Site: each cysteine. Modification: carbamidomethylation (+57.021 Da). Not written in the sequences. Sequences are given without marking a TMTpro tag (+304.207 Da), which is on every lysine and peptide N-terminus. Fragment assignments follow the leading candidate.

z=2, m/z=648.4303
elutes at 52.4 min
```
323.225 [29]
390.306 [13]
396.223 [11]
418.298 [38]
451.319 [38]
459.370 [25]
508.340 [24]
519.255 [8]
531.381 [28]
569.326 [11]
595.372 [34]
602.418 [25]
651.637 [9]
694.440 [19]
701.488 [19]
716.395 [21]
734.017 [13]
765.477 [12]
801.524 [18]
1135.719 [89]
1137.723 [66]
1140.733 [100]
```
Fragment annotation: y1 = 451.319, y2 = 508.340, y3 = 595.372, y4 = 694.440, y5 = 765.477, b1 = 418.298, b2 = 531.381, b3 = 602.418, b4 = 701.488, a1 = 390.306
ID: LLAVSGK
Confidence: near certain, 99%
Modifications: only the fixed ones | Theoretical neutral mass: 1294.8470 Da | Error: -0.7 ppm | Bond coverage: 6 of 6

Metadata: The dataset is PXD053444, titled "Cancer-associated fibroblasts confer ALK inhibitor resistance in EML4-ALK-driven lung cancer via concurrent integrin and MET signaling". The sample was prepared from Homo sapiens. Conditions of this sample: run type: fraction series; extract: whole proteome (no phospho-enrichment); tmt channels: vehicle (DMSO) or ALK inhibitor (AL1), monoculture or coculture with fibroblasts, 4 replicates each; fraction: 05. The digesting enzyme was trypsin. MS/MS acquired on Q Exactive.